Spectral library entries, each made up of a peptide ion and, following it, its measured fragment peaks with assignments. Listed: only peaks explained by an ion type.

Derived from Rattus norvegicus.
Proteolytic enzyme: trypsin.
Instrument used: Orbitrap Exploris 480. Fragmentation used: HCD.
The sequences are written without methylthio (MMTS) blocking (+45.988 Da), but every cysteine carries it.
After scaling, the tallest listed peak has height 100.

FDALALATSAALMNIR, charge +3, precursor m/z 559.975
120.081 87 "immonium F"
157.133 20 "AL-CO internal"
159.077 10 "SA internal"
175.119 17 "y1"
185.128 25 "AL internal"
235.108 19 "a2"
256.165 16 "ALA internal"
263.103 36 "b2"
288.203 9 "y2"
300.156 12 "DAL internal"
334.140 31 "b3"
371.192 18 "DALA internal"
402.250 24 "y3"
447.225 8 "b4"
515.285 8 "y10-H2O²⁺"
518.262 24 "b5"
533.286 98 "y4"
631.347 23 "b6"
646.371 83 "y5"
702.378 14 "b7"
717.408 100 "y6"
785.428 9 "b8-H2O"
788.443 47 "y7"
875.473 43 "y8"
976.523 17 "y9"
1047.565 12 "y10"
Posterior probability: 0.99

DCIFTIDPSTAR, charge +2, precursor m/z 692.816
120.081 38 "immonium F"
175.119 10 "y1"
187.144 21 "TI-CO internal"
215.139 13 "TI internal"
237.036 17 "a2"
249.124 7 "FT internal"
265.031 39 "b2"
378.115 26 "b3"
531.289 100 "y5"
646.313 26 "y6"
759.400 25 "y7"
860.447 50 "y8"
989.510 8 "y9-H2O"
1007.516 57 "y9"
1102.589 49 "y10-H2O"
Posterior probability: 0.99